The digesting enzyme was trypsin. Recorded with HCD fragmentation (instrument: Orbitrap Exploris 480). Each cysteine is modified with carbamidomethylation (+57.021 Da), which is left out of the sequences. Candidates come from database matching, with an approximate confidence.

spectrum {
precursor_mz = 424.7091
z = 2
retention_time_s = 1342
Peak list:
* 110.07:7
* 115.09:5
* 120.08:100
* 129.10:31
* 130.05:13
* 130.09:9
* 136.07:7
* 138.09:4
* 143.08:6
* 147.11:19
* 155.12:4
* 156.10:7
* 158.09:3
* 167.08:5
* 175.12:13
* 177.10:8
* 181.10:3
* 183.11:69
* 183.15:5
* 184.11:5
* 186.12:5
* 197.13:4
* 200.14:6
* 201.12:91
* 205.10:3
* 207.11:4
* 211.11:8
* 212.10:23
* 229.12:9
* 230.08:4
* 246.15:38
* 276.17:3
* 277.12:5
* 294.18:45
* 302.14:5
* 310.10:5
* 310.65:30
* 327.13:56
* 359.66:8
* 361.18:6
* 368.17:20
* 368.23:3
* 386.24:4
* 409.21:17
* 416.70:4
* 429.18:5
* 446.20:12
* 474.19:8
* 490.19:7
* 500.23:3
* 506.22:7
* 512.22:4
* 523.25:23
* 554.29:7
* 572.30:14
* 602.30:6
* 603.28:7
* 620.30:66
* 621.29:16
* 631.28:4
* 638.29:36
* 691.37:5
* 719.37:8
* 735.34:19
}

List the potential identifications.
EVPNDFK - 99%

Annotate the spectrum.
  147.11 y1
  294.18 y2
  409.21 y3
  523.25 y4
  620.30 y5
  310.65 y5 2+
  719.37 y6
  229.12 b2
  129.10 y1-H2O
  130.09 y1-NH3
  276.17 y2-H2O
  506.22 y4-NH3
  602.30 y5-H2O
  302.14 y5-NH3 2+
  211.11 b2-H2O
  201.12 a2
  197.13 internal VP
  212.10 internal PN
  230.08 internal ND
  327.13 internal PND
  474.19 internal PNDF
  120.08 Imm-F

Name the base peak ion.
m/z 120.08: Imm-F, the immonium ion of phenylalanine.